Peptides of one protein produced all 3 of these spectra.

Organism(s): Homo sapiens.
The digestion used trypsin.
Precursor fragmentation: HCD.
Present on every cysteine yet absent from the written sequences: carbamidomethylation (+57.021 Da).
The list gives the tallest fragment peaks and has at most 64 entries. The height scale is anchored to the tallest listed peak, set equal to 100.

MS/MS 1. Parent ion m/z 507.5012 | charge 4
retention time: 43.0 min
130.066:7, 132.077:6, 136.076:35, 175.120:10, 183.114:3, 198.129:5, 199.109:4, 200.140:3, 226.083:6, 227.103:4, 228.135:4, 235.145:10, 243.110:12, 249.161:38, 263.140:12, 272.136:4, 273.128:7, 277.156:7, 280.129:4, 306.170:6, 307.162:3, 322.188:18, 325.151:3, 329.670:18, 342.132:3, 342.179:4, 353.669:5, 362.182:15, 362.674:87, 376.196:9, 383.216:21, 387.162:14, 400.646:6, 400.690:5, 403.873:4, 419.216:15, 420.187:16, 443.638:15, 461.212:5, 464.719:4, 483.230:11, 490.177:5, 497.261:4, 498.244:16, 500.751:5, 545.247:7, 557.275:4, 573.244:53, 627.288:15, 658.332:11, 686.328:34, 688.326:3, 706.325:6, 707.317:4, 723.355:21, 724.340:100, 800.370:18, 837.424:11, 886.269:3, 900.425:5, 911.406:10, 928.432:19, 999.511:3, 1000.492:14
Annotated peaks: 175.120 [y1 +R]; 383.216 [y3 +HA]; 498.244 [y4 +N[Deamidated]]; 627.288 [y5 +E]; 724.340 [y6 +P]; 362.674 [y6++]; 837.424 [y7 +L]; 419.216 [y7++]; 1000.492 [y8 +Y]; 500.751 [y8++]; 272.136 [b2 +DR]; 387.162 [b3 +D]; 573.244 [b4 +W]; 686.328 [b5 +I]; 800.370 [b6 +N]; 400.690 [b6++]; 928.432 [b7 +Q]; 464.719 [b7++]; 706.325 [y6-H2O]; 707.317 [y6-NH3]; 353.669 [y6-H2O++]; 911.406 [b7-NH3]; 545.247 [a4]; 658.332 [a5]; 199.109 [int. PE-CO]; 200.140 [int. IN-CO]; 227.103 [int. PE]; 228.135 [int. IN]; 235.145 [int. VY-CO]; 243.110 [int. NQ]; 249.161 [int. YL-CO]; 263.140 [int. VY]; 277.156 [int. YL]; 342.132 [int. PEN[Deamidated]]; 342.179 [int. NQV]; 136.076 [Y immonium]
Rank 1: DRDWINQVYLPEN[Deamidated]HAR
How sure: 99%

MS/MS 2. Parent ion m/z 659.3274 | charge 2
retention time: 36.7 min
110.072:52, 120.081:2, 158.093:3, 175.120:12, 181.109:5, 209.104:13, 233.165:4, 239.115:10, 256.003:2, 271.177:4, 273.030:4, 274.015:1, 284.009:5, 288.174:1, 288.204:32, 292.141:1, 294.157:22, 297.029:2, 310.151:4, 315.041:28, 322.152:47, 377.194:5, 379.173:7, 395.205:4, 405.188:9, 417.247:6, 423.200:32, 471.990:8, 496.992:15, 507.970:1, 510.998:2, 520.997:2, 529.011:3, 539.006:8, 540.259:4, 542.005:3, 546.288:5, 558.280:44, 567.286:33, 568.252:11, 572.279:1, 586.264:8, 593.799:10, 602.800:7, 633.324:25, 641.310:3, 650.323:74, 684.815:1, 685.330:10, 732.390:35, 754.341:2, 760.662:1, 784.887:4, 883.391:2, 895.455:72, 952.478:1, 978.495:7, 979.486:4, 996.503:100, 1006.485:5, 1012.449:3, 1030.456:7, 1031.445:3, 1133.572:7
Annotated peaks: 175.120 [y1 +R]; 288.204 [y2 +L]; 417.247 [y3 +E]; 546.288 [y4 +E]; 633.324 [y5 +S]; 732.390 [y6 +V]; 895.455 [y7 +Y]; 996.503 [y8 +T]; 1133.572 [y9 +H]; 567.286 [y9++]; 602.800 [y10++ +A]; 322.152 [b3 +[Acetyl]-AAH]; 423.200 [b4 +T]; 586.264 [b5 +Y]; 685.330 [b6 +V]; 1030.456 [b9 +SEE]; 572.279 [b10++ +L]; 158.093 [y1-NH3]; 271.177 [y2-NH3]; 978.495 [y8-H2O]; 979.486 [y8-NH3]; 558.280 [y9-H2O++]; 593.799 [y10-H2O++]; 405.188 [b4-H2O]; 568.252 [b5-H2O]; 883.391 [b8-H2O]; 1012.449 [b9-H2O]; 294.157 [a3]; 395.205 [a4]; 650.323 [precursor-H2O++]; 181.109 [int. AH-CO]; 209.104 [int. AH]; 239.115 [int. HT]; 292.141 [int. AHT-H2O]; 310.151 [int. AHT]; 110.072 [H immonium]
Rank 1: [Acetyl]-AAHTYVSEELR
How sure: 99%

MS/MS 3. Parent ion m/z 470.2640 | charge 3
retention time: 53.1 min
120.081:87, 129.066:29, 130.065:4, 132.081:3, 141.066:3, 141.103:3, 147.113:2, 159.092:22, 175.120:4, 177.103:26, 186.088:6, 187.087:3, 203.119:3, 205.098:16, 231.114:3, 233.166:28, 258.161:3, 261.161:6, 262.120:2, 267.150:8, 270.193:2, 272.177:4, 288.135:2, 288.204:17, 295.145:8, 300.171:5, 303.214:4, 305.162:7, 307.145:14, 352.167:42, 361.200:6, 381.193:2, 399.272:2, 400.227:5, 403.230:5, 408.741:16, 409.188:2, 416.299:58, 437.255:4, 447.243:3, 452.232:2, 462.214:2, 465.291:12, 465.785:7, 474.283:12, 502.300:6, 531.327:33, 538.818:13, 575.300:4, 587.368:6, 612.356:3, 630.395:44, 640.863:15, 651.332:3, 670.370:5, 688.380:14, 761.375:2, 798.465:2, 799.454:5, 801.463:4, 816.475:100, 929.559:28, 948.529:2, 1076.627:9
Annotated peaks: 147.113 [y1 +K]; 303.214 [y2 +R]; 416.299 [y3 +L]; 531.327 [y4 +D]; 630.395 [y5 +V]; 816.475 [y6 +W]; 408.741 [y6++]; 929.559 [y7 +I]; 1076.627 [y8 +F]; 538.818 [y8++]; 612.356 [y9++ +F]; 640.863 [y10++ +G]; 129.066 [b2 +GA]; 186.088 [b3 +G]; 399.272 [y3-NH3]; 798.465 [y6-H2O]; 799.454 [y6-NH3]; 400.227 [y6-NH3++]; 462.214 [b5-H2O]; 575.300 [b6-H2O]; 761.375 [b7-H2O]; 177.103 [int. GF-CO]; 205.098 [int. GF]; 233.166 [int. FI-CO]; 261.161 [int. FI]; 267.150 [int. FF-CO]; 270.193 [int. LR]; 272.177 [int. IW-CO]; 295.145 [int. FF]; 300.171 [int. IW]; 352.167 [int. GFF]; 447.243 [int. FIW]; 120.081 [F immonium]; 159.092 [W immonium]
Rank 1: GAGFFIWVDLRK
How sure: 99%

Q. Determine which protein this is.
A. 1-aminocyclopropane-1-carboxylate synthase-like protein 1 (ACCS, Q96QU6).

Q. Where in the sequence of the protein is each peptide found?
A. DRDWINQVYLPENHAR (369-384), AAHTYVSEELR (387-397), GAGFFIWVDLRK (407-418).

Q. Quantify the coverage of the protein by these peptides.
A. Sequence coverage is 8% (39 of 501 residues).